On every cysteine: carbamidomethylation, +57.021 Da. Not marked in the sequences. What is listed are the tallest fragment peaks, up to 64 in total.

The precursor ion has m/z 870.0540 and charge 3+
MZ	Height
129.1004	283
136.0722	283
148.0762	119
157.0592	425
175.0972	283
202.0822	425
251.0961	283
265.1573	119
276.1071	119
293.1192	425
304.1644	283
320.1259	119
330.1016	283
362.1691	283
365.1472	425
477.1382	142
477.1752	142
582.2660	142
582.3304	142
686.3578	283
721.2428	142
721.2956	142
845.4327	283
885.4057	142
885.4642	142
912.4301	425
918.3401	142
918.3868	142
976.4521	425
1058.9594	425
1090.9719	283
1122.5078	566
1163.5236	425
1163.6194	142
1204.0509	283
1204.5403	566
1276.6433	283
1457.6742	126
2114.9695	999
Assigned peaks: y2 at 304.1644, y10²⁺ at 582.2660, y11 at 1276.6433, y16²⁺ at 976.4521, y17 at 2114.9695, y18²⁺ at 1122.5078, y19²⁺ at 1204.0509, b2 at 202.0822, b3 at 365.1472, y7-H2O at 845.4327, y12-H2O²⁺ at 686.3578
Proposed peptide: NSYEYECSWLLGENIGM[Oxidation]KNER
Estimated probability: 90%
Bonds covered: 7 of 20
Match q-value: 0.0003
Precursor neutral mass: 2607.140 Da

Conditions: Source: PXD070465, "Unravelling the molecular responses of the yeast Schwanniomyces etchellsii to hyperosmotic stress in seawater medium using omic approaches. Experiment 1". Sample conditions: organism: Schwanniomyces etchellsii; strain: CECT 11406; material: yeast cells. Protein cleavage by trypsin. Data acquired on TripleTOF 6600+.